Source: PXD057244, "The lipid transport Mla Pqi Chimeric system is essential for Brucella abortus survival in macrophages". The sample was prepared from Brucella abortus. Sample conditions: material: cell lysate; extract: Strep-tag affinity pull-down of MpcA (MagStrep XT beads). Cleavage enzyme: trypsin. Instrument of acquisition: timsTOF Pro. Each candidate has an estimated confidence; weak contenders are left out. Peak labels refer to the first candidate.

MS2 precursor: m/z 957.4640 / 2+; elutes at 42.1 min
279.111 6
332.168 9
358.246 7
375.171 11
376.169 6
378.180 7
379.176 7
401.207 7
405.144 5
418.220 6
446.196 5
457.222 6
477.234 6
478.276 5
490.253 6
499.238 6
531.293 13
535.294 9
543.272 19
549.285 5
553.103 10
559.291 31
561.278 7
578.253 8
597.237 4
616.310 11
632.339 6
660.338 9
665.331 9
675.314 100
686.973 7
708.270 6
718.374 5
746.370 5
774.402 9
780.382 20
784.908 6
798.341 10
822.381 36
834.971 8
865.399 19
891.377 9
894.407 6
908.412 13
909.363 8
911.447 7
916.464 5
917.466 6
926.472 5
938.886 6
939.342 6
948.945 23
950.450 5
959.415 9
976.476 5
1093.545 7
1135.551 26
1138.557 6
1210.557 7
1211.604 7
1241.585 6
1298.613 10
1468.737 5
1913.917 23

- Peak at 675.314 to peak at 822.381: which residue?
  Peak-to-peak difference 147.067; matches phenylalanine (F), residue mass 147.068.

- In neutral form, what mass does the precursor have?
  Multiplying (m/z − 1.00728) by 2 gives a neutral mass of 1912.913 Da.

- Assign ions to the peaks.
  378.180 y3 | 578.253 y5 | 675.314 y6 | 822.381 y7 | 1135.551 y10 | 1298.613 y11 | 1468.737 y13 | 865.399 y15++ | 332.168 b3 | 559.291 b5 | 616.310 b6 | 908.412 b8 | 917.466 y8-H2O | 891.377 b8-NH3 | 531.293 a5 | 948.945 precursor-NH3++ | 1913.917 precursor | 375.171 LM(+15.99)N internal | 477.234 YEAL internal

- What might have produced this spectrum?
  ALM(+15.99)NLGYEALFPAEAC(+57.02)K
Match confidence: high, 99%
Runners-up: none

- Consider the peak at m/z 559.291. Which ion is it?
  Ion: b5. m/z: 559.291. Corresponds to the first 5 residues (ALMNL), charge 1+.

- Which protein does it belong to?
  Ribonucleoside-diphosphate reductase subunit beta (nrdF, Q577C9), residues 271 to 287.

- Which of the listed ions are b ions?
  b3, b5, b6 and b8.